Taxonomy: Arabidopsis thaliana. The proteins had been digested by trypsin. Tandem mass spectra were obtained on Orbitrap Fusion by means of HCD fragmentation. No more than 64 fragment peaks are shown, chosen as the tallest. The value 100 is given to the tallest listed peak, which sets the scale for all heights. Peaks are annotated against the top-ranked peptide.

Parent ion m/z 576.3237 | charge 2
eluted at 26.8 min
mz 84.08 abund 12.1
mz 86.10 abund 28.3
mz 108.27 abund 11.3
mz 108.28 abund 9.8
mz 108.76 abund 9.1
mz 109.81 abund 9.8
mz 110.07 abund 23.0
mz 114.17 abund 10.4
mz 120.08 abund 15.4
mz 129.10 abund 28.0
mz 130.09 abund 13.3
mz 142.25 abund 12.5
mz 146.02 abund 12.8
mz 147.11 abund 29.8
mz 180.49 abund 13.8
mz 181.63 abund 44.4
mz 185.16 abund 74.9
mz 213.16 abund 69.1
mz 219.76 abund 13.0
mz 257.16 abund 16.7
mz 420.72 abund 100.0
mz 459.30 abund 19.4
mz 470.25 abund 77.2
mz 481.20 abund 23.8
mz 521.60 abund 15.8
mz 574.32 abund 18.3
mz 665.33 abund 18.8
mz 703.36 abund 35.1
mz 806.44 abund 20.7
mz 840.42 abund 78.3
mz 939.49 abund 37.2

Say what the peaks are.
147.11 → y1 +K
459.30 → y4 +IAQ
574.32 → y5 +D
703.36 → y6 +E
840.42 → y7 +H
420.72 → y7^2+
939.49 → y8 +V
470.25 → y8^2+
213.16 → b2 +VI
806.44 → b7
129.10 → y1-H2O
130.09 → y1-NH3
257.16 → y2-H2O
185.16 → a2
481.20 → int(VHED)
84.08 → immonium K-NH3
86.10 → immonium L/I
110.07 → immonium H

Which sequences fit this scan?
VIVHEDIAQK, very strong, 99%

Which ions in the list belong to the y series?
y1, y4, y5, y6, y7 and y8.

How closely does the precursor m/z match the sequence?
-1.5 ppm, based on a calculated m/z of 576.3246.

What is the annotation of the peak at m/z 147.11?
At m/z 147.11 the ion is y1, which denotes the last residue (K), charge 1+.

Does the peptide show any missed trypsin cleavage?
It has none.